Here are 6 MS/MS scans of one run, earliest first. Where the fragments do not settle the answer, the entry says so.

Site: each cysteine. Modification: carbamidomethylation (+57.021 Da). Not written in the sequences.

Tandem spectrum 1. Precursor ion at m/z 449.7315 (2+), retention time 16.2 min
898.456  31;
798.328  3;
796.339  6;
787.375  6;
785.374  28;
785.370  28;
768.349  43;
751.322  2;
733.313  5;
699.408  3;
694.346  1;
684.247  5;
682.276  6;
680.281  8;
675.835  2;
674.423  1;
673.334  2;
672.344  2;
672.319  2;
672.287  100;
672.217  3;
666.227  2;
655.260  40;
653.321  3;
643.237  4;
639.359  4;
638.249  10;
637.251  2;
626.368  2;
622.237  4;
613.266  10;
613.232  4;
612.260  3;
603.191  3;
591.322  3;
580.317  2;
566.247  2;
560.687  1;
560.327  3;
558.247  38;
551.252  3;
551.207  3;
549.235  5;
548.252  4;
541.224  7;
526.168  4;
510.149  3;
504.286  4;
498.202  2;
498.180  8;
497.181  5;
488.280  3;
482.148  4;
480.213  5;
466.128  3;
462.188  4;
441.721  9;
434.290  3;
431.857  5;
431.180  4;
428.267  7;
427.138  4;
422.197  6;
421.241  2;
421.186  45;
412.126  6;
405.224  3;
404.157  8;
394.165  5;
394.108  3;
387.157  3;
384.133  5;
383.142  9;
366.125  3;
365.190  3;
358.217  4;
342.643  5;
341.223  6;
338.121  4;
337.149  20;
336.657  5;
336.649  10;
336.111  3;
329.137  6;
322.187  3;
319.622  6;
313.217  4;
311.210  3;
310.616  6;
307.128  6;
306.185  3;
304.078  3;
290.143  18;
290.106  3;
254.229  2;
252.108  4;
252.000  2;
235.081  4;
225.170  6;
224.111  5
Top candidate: LLNHMDR
How sure: 99%
Modified residues: none
Protein: Cyclohexanone monooxygenase (CCNA_02652, A0A0H3CB53)
Position in protein: 405-411
Species: Caulobacter vibrioides
Identified fragments: 672.287 y(5) | 421.186 y(3) | 768.349 y(6)-17 | 655.260 y(5)-17 | 558.247 y(4) | 898.456 precursor | 785.374 y(6) | 290.143 y(2) | 336.649 y(5)^2 | 498.180 internal NHMD | 404.157 y(3)-17 | 541.224 y(4)-17 | 341.223 b(3) | 384.133 internal HMD | 252.108 internal NH

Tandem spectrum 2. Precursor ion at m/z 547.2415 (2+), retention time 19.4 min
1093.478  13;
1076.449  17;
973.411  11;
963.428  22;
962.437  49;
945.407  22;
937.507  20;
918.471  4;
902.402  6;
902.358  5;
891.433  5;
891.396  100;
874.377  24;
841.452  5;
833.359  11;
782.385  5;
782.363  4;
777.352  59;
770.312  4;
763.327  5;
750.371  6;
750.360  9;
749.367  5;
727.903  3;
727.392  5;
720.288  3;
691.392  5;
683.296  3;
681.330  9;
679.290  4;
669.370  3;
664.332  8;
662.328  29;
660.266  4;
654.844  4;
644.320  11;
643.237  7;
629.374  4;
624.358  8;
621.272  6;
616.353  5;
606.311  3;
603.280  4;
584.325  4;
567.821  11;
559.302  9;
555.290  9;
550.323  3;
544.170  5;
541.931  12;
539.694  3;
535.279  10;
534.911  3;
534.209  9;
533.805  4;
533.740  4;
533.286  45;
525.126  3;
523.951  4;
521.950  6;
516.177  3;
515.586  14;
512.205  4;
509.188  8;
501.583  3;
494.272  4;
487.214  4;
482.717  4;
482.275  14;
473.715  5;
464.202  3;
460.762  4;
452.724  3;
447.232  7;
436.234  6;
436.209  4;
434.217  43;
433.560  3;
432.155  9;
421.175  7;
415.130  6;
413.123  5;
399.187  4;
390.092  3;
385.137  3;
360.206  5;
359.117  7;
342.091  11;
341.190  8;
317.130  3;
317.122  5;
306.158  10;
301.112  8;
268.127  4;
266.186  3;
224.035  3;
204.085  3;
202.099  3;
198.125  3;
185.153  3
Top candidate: MANDEVQMR
How sure: 99%
Modified residues: none
Protein: DNA methyltransferase CcrM (ccrMIM, B8GZ33)
Position in protein: 158-166
Species: Caulobacter vibrioides
Identified fragments: 891.396 y(7) | 777.352 y(6) | 962.437 y(8) | 533.286 y(4) | 434.217 y(3) | 662.328 y(5) | 874.377 y(7)-17 | 945.407 y(8)-17 | 1093.478 precursor | 644.320 y(5)-18 | 306.158 y(2) | 432.155 b(4) | 301.112 internal AND | 359.117 internal NDE | 643.237 b(6)-17 | 415.130 b(4)-17 | 544.170 b(5)-17 | 660.266 b(6) | 770.312 b(7)-18 | 317.130 b(3)

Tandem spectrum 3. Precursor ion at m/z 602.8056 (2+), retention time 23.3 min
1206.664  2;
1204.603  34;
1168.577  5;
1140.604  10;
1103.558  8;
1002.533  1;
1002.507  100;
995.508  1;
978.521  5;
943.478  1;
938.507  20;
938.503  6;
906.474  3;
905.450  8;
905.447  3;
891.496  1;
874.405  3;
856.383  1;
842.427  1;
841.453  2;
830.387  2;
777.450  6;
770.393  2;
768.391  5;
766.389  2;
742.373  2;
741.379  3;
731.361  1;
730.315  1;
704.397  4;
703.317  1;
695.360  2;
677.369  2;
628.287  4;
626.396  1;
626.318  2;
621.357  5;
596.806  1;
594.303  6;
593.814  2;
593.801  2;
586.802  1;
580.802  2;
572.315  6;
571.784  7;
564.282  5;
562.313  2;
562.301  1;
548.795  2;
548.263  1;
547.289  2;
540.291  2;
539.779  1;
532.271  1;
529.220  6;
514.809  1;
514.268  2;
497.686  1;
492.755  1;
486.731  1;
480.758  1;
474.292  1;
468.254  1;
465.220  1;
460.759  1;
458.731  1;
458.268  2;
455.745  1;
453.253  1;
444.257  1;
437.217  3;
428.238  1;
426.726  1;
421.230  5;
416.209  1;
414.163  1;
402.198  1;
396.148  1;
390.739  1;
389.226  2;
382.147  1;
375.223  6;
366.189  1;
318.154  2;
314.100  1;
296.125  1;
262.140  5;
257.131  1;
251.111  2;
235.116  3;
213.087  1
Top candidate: TTPHM[Oxidation]FVIDK
How sure: 99%
Modified residues: oxidation on M5
Protein: Thiol-disulfide isomerase and thioredoxin (CCNA_00220, A0A0H3C425)
Position in protein: 134-143
Species: Caulobacter vibrioides
Identified fragments: 1002.507 y(8) | 1204.603 precursor | 938.507 y(8)-64 | 1103.558 y(9) | 905.450 y(7) | 375.223 y(3) | 529.220 internal PHM[Oxidation]F | 594.303 precursor-17^2 | 262.140 y(2) | 768.391 y(6) | 621.357 y(5) | 704.397 y(6)-64 | 628.287 internal PHM[Oxidation]FV | 437.217 b(4) | 741.379 internal PHM[Oxidation]FVI | 593.801 precursor-18^2 | 841.453 y(7)-64 | 830.387 b(7) | 766.389 b(7)-64 | 492.755 y(8)-18^2 | 943.478 b(8) | 474.292 y(4)

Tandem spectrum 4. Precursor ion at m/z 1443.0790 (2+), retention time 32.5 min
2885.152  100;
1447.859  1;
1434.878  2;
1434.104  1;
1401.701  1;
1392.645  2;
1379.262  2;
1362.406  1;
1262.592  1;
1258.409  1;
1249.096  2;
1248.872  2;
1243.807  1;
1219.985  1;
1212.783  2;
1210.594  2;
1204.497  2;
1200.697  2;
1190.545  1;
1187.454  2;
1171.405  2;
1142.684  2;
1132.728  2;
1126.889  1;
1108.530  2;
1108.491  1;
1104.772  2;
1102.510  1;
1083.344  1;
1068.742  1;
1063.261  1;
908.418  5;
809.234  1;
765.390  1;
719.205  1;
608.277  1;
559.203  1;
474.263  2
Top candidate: AEGAEGEDEDDFDDGAGPTVSAM[Oxidation]EGELR
How sure: 60%
Identified fragments: 2885.152 precursor | 908.418 y(8) | 1108.530 y(10) | 474.263 y(4) | 1262.592 y(12) | 1434.104 precursor-18^2

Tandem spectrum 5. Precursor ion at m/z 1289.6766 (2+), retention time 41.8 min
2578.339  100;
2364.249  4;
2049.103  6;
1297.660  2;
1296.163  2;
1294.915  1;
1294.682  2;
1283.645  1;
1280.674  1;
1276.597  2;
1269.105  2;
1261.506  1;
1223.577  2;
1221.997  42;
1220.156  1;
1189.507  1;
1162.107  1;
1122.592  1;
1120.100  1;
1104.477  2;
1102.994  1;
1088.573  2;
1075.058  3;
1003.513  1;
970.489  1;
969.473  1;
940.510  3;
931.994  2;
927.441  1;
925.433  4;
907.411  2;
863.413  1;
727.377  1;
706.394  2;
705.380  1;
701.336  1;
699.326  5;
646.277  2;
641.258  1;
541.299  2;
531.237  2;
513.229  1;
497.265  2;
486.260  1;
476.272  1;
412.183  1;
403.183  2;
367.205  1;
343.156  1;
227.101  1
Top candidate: VDQSTPAPEPPISDGVVALTGASTLR
How sure: 90%
Modified residues: none
Protein: YdcF-like family protein (CCNA_02301, A0A0H3C9H1)
Position in protein: 25-50
Species: Caulobacter vibrioides
Identified fragments: 699.326 b(7) | 925.433 b(9) | 2364.249 y(24) | 940.510 y(19)^2 | 1075.058 y(22)^2 | 531.237 b(5) | 907.411 b(9)-18 | 931.994 y(19)-17^2 | 705.380 y(7) | 343.156 b(3) | 513.229 b(5)-18 | 476.272 y(4) | 1280.674 precursor-18^2 | 412.183 b(4)-18

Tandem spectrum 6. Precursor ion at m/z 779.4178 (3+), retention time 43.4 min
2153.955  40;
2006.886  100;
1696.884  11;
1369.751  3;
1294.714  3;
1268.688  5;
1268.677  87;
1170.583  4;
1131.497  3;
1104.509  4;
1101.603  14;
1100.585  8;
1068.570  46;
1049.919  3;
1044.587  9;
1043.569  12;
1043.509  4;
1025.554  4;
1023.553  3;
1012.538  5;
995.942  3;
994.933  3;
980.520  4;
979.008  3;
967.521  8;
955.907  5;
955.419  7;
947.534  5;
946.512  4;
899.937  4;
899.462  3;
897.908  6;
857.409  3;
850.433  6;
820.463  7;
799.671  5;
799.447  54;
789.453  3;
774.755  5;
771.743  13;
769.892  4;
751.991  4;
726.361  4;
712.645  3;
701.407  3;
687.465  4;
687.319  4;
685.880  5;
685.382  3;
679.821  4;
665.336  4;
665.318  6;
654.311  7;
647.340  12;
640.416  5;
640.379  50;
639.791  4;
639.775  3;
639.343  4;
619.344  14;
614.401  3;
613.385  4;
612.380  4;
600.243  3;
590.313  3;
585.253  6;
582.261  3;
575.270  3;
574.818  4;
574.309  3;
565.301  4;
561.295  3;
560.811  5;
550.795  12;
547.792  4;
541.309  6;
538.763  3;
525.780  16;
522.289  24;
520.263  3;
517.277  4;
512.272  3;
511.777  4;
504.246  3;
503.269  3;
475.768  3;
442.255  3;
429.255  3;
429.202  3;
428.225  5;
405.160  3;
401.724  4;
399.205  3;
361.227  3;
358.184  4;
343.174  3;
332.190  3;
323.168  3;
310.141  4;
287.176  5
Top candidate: ARAEIVPTETPAGPFPLEVWR
How sure: 90%
Modified residues: none
Protein: Acetyltransferase, GNAT family (CCNA_00859, A0A0H3C7Z7)
Position in protein: 262-282
Species: Caulobacter vibrioides
Identified fragments: 1268.677 y(11) | 799.447 y(6) | 640.379 b(6) | 1068.570 b(10) | 522.289 y(8)^2 | 525.780 b(10)-18^2 | 1043.569 y(8) | 647.340 b(13)^2 | 550.795 y(9)^2 | 1696.884 y(15) | 967.521 b(9) | 1100.585 y(9) | 820.463 b(8)-18 | 541.309 b(5) | 428.225 b(4) | 946.512 y(7) | 612.380 a(6) | 1025.554 y(8)-18 | 442.255 y(3)-18 | 399.205 internal GPFP | 574.309 b(11)-18^2

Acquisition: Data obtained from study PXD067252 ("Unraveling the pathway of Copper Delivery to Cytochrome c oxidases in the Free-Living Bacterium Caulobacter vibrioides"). Species of origin: Caulobacter vibrioides NA1000. Proteins were cut into peptides with trypsin. Mass spectrometer used: timsTOF Pro.